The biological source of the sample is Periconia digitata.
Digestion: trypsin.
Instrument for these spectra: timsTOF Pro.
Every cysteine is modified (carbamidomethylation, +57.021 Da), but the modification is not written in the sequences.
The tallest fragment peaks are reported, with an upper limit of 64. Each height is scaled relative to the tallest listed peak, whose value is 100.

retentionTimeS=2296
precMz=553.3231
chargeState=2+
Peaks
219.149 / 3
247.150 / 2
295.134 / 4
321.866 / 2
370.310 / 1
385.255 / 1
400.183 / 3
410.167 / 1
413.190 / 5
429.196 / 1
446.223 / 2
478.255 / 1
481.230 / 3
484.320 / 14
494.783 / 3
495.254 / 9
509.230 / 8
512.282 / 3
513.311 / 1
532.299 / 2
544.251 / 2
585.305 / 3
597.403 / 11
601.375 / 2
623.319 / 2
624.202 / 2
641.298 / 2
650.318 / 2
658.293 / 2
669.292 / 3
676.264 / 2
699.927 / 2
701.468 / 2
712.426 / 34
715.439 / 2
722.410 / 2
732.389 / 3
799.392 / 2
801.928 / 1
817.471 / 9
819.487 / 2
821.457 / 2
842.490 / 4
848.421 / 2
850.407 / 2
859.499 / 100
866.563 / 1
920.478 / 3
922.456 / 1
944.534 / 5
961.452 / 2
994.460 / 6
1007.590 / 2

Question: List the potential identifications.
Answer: VFFDIVPLR (99%)

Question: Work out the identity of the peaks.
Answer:
385.255 → y3
484.320 → y4
597.403 → y5
712.426 → y6
859.499 → y7
509.230 → b4
842.490 → y7-NH3
494.783 → y8-H2O^2
219.149 → a2
410.167 → internal FFD